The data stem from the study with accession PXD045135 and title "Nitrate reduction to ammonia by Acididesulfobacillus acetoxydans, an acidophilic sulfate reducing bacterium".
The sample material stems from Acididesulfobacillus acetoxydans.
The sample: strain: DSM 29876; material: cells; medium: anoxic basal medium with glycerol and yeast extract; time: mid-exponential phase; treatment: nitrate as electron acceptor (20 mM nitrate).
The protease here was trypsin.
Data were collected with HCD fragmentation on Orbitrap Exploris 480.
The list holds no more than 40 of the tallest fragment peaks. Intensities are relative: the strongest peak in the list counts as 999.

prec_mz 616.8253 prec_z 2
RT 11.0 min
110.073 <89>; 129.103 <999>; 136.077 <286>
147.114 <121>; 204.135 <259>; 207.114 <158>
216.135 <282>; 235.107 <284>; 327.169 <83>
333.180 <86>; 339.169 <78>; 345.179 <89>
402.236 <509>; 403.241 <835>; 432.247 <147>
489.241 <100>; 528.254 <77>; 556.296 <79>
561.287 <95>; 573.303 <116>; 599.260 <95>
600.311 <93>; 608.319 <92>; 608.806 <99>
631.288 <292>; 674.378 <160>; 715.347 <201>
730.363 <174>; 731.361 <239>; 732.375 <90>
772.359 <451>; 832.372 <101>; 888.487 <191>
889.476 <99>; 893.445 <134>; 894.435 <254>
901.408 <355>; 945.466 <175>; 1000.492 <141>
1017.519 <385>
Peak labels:
147.114,y1 +K
204.135,y2 +G
333.180,y3 +E
432.247,y4 +V
561.287,y5 +E
674.378,y6 +I
1017.519,y9 +EDV
573.303,y10(2+) +K
216.135,b2 +SK
345.179,b3 +E
129.103,y1-H2O
1000.492,y9-NH3
327.169,b3-H2O
608.319,parent-NH3(2+)
First choice: SKEDVIEVEGK (high, 99%)
Modified residues: none | Calculated monoisotopic mass: 1231.6296 Da | Precursor error: +5.2 ppm | Intensity explained: 36% | Bond coverage: 9 of 10 | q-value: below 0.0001 | Protein match: Translation initiation factor IF-1 (infA, A0A8S0WLS3) | Location: 2-12 | Protein's organism: Acididesulfobacillus acetoxydans | Measured neutral mass: 1231.636 Da | Residues whose order the peaks leave open: D4-V5